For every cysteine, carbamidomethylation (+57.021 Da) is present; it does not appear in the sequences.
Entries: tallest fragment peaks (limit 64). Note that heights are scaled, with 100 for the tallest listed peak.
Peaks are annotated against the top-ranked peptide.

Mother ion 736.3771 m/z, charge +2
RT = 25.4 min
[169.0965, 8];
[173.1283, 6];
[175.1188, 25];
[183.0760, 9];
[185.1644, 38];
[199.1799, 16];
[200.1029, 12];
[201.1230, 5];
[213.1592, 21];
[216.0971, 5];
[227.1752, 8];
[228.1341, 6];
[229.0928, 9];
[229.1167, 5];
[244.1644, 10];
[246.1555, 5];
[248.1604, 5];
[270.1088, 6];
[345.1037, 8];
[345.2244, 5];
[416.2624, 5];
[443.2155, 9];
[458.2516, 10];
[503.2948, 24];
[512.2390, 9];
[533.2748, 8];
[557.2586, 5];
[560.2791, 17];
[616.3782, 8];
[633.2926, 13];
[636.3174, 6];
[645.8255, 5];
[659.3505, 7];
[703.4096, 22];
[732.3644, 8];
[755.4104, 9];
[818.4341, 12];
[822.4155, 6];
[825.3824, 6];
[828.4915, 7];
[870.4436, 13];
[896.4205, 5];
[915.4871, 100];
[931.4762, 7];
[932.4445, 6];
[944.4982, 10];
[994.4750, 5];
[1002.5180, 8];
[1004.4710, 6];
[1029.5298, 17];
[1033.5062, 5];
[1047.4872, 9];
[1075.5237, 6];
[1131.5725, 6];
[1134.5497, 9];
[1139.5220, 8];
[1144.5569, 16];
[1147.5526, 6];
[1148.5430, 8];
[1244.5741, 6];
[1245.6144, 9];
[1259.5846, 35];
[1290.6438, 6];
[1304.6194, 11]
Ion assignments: SI-CO internal 173.1283 | y(1) 175.1188 | a(2) 185.1644 | SI internal 201.1230 | b(2) 213.1592 | LD internal 229.1167 | DDN internal 345.1037 | y(3) 345.2244 | y(4) 416.2624 | b(4) 443.2155 | y(9)(2+) 458.2516 | y(5) 503.2948 | b(5) 557.2586 | y(6) 616.3782 | y(7) 703.4096 | y(8) 818.4341 | y(9) 915.4871 | y(10) 1029.5298 | y(11) 1144.5569 | y(12) 1259.5846
Sequence: VLDDNPDSISAAVR
Estimated confidence: 0.90
Elemental formula: C61H102N18O24; Monoisotopic mass: 1470.7314 Da; Mass error: +5.6 ppm; Explained intensity: 52%; Neutral mass: 1470.740 Da

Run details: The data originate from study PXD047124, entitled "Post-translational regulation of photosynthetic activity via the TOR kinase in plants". The origin of the sample is Nicotiana benthamiana. The sample: material: leaf; treatment: biotin labelling; time: 2 h; extract: streptavidin enrichment of biotinylated proteins. Enzyme used for proteolysis: trypsin. Instrument: Q Exactive (fragmentation by HCD).